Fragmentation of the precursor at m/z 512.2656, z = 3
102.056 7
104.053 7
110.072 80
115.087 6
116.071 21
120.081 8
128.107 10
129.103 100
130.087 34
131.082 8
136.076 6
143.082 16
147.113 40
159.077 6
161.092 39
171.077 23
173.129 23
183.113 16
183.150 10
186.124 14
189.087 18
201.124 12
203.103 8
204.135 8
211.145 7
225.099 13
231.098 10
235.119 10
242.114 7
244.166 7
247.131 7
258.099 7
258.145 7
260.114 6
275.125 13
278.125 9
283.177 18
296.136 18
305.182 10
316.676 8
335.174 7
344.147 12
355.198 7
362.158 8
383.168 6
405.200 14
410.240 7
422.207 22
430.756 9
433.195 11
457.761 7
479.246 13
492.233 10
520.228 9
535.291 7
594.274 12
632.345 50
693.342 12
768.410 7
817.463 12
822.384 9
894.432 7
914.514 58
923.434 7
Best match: TSASHHPGKPLSGMK (confident)
Formula: C65H107N21O20S; Calculated monoisotopic mass: 1533.7722 Da; Error: +1.8 ppm; Explained intensity: 75%; Cleavages seen: 8 of 14; From protein: Ubiquinone biosynthesis O-methyltransferase, mitochondrial (Coq3, Q8BMS4); Location: 136-150; Organism: Mus musculus
Explained peaks: y1-H2O (129.103) | imm(H) (110.072) | y9 (914.514) | y6 (632.345) | y1 (147.113) | a2 (161.092) | y1-NH3 (130.087) | b2-H2O (171.077) | internal-LS-CO (173.129) | y4 (422.207) | internal-PGK (283.177) | internal-ASH (296.136) | b2 (189.087) | internal-LS-H2O (183.113) | internal-GK (186.124) | internal-SH (225.099) | internal-HH (275.125) | internal-LS (201.124) | internal-SHH-H2O (344.147) | y8 (817.463) | internal-ASHH (433.195) | internal-PL-CO (183.150) | internal-HP (235.119) | internal-ASH-H2O (278.125) | y6++ (316.676) | internal-SA-CO (131.082) | internal-SHH (362.158) | y9++ (457.761) | internal-HH-CO (247.131) | y5 (535.291) | internal-PLSG (355.198) | internal-LSG (258.145) | b3-H2O (242.114) | y3 (335.174) | internal-PL (211.145) | imm(M) (104.053) | internal-SASH (383.168) | internal-SA (159.077)

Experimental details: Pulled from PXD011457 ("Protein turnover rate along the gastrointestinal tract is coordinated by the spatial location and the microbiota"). The material is from Mus musculus. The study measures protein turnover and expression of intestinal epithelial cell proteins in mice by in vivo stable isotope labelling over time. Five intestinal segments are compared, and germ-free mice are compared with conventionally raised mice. Recorded for this sample: fraction: SAX fraction pH 11. Enzymatic digestion was performed using trypsin. How were the ions fragmented? By HCD.